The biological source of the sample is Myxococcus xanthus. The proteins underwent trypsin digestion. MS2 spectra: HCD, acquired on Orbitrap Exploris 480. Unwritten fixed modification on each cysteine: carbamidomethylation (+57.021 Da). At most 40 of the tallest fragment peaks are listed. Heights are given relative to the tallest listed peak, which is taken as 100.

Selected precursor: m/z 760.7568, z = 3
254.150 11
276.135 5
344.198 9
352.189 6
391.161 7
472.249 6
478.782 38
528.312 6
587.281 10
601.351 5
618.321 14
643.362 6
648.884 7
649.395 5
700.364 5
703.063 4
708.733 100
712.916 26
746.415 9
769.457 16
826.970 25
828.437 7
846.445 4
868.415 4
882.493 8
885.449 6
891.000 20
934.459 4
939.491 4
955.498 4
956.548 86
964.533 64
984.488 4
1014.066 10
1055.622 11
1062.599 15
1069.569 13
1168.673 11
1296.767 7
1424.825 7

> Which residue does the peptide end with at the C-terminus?
It is arginine (R).

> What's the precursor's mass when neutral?
It comes to 2279.249 Da, via (m/z − 1.00728) × 3.

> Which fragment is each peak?
254.150,b3
276.135,int(FQ)
344.198,int(PVF)
391.161,int(FQD)
478.782,y9++
528.312,y10++
587.281,int(PVFQD)
618.321,y6
648.884,y13++
700.364,int(PVFQDL)
708.733,y21+++
712.916,y15++
746.415,y7
769.457,y16++
826.970,y17++
882.493,y18-NH3++
891.000,y18++
956.548,y9
964.533,y19++
1014.066,y20++
1055.622,y10
1062.599,y21++
1296.767,y13
1424.825,y15

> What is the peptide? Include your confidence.
GVPVFQDLGAGALVPLKGEGLSR, 90%